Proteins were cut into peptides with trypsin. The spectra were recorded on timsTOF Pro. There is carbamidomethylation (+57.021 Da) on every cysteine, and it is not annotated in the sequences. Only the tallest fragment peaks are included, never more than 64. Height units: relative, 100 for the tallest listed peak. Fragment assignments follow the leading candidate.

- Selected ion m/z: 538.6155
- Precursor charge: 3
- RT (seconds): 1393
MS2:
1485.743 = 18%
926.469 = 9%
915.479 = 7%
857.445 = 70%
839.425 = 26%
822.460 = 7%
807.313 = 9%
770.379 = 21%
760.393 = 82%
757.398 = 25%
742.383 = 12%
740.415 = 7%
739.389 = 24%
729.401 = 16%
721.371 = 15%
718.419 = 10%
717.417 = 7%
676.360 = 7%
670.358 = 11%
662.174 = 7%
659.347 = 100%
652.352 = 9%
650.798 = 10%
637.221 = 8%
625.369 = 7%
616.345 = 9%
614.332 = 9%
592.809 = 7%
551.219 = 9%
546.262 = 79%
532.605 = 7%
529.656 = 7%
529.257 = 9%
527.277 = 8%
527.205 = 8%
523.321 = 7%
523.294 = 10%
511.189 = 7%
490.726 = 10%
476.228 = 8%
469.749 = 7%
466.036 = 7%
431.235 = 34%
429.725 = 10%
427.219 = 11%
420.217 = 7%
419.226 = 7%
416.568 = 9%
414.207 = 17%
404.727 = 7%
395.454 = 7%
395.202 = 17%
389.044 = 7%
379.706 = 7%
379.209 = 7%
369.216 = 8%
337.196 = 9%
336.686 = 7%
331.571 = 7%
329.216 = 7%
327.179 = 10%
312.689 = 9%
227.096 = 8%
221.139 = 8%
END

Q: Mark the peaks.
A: y3 +QQR 431.235 | y4 +D 546.262 | y5 +L 659.347 | y6 +T 760.393 | y7 +P 857.445 | y13 1485.743 | b3 +KAH 337.196 | b5 +VS 523.294 | b7 +FS 757.398 | y3-NH3 414.207 | y6-H2O 742.383 | y7-H2O 2+ 420.217 | y8-H2O 926.469 | b6-H2O 652.352 | b7-H2O 739.389 | a7 729.401 | AHVS internal 395.202 | PTLD internal 427.219

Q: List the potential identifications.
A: KAHVSFSPTLDQQR 99%

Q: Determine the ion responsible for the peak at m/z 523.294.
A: m/z 523.294 is identified as b5, representing the first 5 residues (KAHVS), charge 1+.

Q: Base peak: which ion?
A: The signal at m/z 659.347 is annotated y5: the last 5 residues (LDQQR), charge 1+.

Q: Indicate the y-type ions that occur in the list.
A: y3, y4, y5, y6, y7 and y13.

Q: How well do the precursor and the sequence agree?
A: By calculation the m/z is 538.6180, which means an error of -4.6 ppm.